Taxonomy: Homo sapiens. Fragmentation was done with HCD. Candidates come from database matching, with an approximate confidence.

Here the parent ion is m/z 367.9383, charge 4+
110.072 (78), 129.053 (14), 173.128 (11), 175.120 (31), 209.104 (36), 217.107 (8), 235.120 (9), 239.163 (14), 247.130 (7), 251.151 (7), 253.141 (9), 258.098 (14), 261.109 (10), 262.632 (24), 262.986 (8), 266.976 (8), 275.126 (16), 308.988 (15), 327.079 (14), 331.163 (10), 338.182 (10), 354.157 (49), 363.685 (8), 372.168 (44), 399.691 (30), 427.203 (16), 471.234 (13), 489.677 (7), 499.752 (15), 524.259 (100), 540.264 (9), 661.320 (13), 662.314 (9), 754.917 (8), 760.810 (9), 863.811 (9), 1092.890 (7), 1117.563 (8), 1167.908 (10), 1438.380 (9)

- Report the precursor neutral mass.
  1467.724 Da, the result of (m/z minus 1.00728) times 4.

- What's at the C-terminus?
  Arginine (R).

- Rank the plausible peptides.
  HAYVSIHHPHDR
ID confidence: strong, 90%

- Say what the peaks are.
  110.072 = H immonium, 175.120 = y1, 209.104 = b2, 235.120 = int(HP), 247.130 = int(HH-CO), 251.151 = int(IH), 262.632 = y4^2, 275.126 = int(HH), 331.163 = y5^2, 338.182 = int(SIH), 354.157 = b3-H2O, 363.685 = precursor-NH3^4, 372.168 = b3, 399.691 = y6^2, 427.203 = y3, 471.234 = b4, 499.752 = y8^2, 524.259 = y4, 540.264 = b5-H2O, 661.320 = y5

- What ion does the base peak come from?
  Identity of m/z 524.259: y4 - the last 4 residues (PHDR), charge 1+.

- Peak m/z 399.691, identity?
  At m/z 399.691: y6^2, corresponding to the last 6 residues (HHPHDR), charge 2+.

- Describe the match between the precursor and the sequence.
  Calculation gives m/z 367.9353, hence an error of +8.2 ppm.